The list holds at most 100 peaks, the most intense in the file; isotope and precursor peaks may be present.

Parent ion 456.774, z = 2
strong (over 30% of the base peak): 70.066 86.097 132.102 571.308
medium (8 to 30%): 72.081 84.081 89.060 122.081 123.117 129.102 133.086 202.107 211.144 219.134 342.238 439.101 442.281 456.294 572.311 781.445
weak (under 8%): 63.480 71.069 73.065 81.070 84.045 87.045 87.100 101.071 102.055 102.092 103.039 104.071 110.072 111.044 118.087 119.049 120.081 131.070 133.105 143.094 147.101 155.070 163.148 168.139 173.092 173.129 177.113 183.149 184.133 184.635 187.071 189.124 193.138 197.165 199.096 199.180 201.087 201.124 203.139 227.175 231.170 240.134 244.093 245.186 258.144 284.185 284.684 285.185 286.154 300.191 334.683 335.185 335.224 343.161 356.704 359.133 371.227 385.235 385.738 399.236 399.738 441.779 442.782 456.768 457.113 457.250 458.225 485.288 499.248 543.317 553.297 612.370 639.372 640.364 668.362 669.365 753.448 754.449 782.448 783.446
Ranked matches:
1) KELEAPLI (strong)
Calculated mass: 911.5328 Da
Bonds covered: 5 of 7
Precursor neutral mass: 911.533 Da
Peaks accounted for:
ion	m/z
imm(P)	70.07
imm(P) isotope	71.07
imm(E-18)	84.05
imm(K-17)	84.08
imm(L/I)	86.10
imm(L/I) isotope	87.10
imm(E)	102.06
y1	132.10
y1 isotope	133.11
int. EA-28	173.09
int. PL-28	183.15
int. EA	201.09
int. PL	211.14
y2-18	227.18
b2-18	240.13
y2	245.19
b2	258.14
b5^2+	286.15
b6^2+	334.68
b6^2+ isotope	335.19
y3	342.24
b3	371.23
a5	543.32
b5-18	553.30
b5	571.31
b5 isotope	572.31
a6	640.36
b6	668.36
b6 isotope	669.37
a7	753.45
a7 isotope	754.45
b7	781.45
b7 isotope	782.45
b7 2nd isotope	783.45

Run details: The sample derives from Homo sapiens. Sample conditions: strain: HMy2.C1R transfected with HLA-B*40:02; material: B lymphoblastoid cells; extract: HLA class I-bound peptides (W6/32 immunoaffinity, acid elution). Digestion: none; peptides measured without protease treatment. Acquisition: HCD on Q Exactive.